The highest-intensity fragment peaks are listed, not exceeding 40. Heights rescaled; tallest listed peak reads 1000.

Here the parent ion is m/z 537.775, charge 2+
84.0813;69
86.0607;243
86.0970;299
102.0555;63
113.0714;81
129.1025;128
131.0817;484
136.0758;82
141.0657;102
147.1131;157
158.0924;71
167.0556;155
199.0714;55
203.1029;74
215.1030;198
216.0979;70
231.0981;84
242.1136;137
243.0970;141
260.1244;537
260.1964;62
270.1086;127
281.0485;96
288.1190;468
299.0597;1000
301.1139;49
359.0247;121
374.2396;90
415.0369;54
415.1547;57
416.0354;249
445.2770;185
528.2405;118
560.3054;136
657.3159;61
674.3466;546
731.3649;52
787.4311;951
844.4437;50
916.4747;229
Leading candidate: [Carbamidomethyl]-TEINDANLK
Probability correct: 75%
Competing matches: TE[Carbamidomethyl]INDANLK (10%)
These differ only in where the modification sits.
Interpreted peaks, taking the likeliest candidate:
m/z 147.11: y1
m/z 260.20: y2
m/z 374.24: y3
m/z 445.28: y4
m/z 560.31: y5
m/z 674.35: y6
m/z 787.43: y7
m/z 916.47: y8
m/z 288.12: b2
m/z 129.10: y1-H2O
m/z 657.32: y6-NH3
m/z 270.11: b2-H2O
m/z 131.08: a1
m/z 260.12: a2
m/z 301.11: int(NDA)
m/z 415.15: int(NDAN)
m/z 84.08: imm. K-NH3
m/z 86.10: imm. L/I
m/z 102.06: imm. E

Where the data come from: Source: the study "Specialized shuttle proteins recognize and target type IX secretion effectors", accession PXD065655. Organism of origin: Flavobacterium johnsoniae. Recorded for this sample: strain: CJ1827 (streptomycin-resistant derivative of ATCC 17061); material: cell lysate; medium: Casitone Yeast Extract (CYE); extract: anti-GFP co-immunoprecipitation after DSSO cross-linking. Enzyme: trypsin. Measurements were performed with Q Exactive Plus as the instrument. The software merged each recognised isotope cluster into one peak at charge 1.